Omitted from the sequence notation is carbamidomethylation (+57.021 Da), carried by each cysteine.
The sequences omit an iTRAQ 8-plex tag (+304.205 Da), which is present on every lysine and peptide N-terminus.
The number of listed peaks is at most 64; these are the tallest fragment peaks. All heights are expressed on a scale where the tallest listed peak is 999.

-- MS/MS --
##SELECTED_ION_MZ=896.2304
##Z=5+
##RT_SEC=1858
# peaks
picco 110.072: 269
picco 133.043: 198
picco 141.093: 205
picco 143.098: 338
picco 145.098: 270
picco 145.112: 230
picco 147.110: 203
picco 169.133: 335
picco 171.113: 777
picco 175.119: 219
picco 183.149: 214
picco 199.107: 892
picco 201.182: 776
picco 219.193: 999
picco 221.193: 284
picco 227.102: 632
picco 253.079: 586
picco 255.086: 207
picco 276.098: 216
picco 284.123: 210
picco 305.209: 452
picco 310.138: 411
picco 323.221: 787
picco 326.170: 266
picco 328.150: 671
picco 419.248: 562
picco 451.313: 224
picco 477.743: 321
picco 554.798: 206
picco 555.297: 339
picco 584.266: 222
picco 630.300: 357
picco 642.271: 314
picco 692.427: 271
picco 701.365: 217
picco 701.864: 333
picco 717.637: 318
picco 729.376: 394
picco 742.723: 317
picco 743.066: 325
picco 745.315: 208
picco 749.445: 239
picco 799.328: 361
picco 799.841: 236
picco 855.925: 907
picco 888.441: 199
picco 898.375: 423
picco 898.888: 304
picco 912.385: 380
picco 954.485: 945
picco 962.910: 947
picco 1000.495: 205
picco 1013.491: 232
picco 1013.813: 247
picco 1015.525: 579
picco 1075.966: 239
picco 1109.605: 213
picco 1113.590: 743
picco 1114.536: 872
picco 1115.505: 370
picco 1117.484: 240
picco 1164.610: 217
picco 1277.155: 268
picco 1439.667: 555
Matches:
  TPEGQAYCCESAHEPETPVGTKPLDCPQVRPTCP [0.75]
Measured neutral mass: 4476.116 Da
Ions assigned: 110.072 = Imm-H | 133.043 = Imm-C(cam) | 276.098 = y(2) | 284.123 = PEG internal | 305.209 = whole tag | 310.138 = PET-H2O internal | 326.170 = PLD internal | 328.150 = PET internal | 477.743 = y(8)++ | 630.300 = y(5) | 729.376 = y(6) | 742.723 = y(17)+++ | 898.375 = b(13)++ | 954.485 = y(8) | 962.910 = b(14)++ | 1013.491 = b(22)+++ | 1015.525 = y(15)++ | 1075.966 = b(16)++ | 1113.590 = y(17)++ | 1117.484 = b(17)-H2O++ | 1277.155 = y(20)++ | 1439.667 = y(12)

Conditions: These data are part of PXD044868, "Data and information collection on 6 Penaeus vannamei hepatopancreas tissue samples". Taxonomy: Penaeus vannamei. Sample details: material: hepatopancreas; treatment: white spot syndrome virus infection; time: 12 h post infection. Proteolytic enzyme: trypsin. MS used: Q Exactive HF.